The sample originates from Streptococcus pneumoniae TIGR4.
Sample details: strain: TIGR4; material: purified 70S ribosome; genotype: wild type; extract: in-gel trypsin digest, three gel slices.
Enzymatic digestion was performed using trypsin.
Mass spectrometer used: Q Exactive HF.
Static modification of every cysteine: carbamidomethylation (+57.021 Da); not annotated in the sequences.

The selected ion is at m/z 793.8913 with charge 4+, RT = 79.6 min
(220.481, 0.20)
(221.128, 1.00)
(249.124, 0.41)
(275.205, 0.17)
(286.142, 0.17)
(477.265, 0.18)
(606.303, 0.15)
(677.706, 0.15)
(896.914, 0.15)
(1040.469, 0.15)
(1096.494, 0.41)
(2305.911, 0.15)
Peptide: TFLNGLGIDYPSIHYSNAISSNTTESDKK, doubtful; TFLNGLGIDYPSLHYSNAISSNTTESDKK, doubtful
The sequence fits with Ile and with Leu.
Identified fragments (first sequence): 221.128 (a2), 249.124 (b2), 1096.494 (y10), 477.265 (y4), 275.205 (y2), 606.303 (y5)